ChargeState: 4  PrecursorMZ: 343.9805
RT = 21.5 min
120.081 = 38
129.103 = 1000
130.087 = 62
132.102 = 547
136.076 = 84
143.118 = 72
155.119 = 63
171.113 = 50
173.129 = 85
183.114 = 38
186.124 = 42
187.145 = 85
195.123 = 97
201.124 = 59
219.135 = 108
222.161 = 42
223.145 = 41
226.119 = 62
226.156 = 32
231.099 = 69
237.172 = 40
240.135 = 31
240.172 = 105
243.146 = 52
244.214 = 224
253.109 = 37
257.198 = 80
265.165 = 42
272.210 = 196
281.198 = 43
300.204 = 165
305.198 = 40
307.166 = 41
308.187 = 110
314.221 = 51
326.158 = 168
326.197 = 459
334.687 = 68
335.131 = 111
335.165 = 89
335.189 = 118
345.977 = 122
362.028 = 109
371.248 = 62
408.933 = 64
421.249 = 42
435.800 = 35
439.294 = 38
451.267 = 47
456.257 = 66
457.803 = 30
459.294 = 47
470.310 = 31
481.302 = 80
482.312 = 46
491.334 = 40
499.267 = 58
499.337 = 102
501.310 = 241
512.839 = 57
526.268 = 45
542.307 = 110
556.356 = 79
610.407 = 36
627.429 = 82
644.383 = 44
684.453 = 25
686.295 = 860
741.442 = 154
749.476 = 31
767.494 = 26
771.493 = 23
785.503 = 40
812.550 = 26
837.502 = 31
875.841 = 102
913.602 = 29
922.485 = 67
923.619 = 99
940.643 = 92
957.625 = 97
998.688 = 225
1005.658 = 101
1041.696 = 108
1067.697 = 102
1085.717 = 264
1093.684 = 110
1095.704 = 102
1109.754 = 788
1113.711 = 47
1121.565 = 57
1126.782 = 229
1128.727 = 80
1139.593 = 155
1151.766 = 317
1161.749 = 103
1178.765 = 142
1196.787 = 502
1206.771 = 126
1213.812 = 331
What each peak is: y1 +L (132.102) | y2 +S (219.135) | b2 +KK (257.198) | b2²⁺ (129.103) | b4 +KN (499.337) | b5 +K (627.429) | b5²⁺ (314.221) | b7 +KG (812.550) | b8 +K (940.643) | b9 +T (1041.696) | y2-H2O (201.124) | b2-NH3 (240.172) | b4-NH3 (482.312) | b5-NH3 (610.407) | b8-NH3 (923.619) | b9-NH3²⁺ (512.839)
Candidate peptides:
1. KKKNKKGKTISL (confidence 99%)
Chemical formula: C61H117N19O16 | Monoisotopic mass: 1371.8926 Da | Cleavages seen: 8 of 11 | Protein's organism: Homo sapiens | Neutral mass: 1371.893 Da

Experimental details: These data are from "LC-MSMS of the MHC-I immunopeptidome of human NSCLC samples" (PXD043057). In terms of species, the sample is from Homo sapiens. Sample details: material: lung tumor tissue; clinical group: non-small cell lung carcinoma; extract: MHC class I immunoprecipitation (W6/32), eluted peptides. Data were acquired on peptides that had not been treated with a protease. The peptides were measured on orbitrap.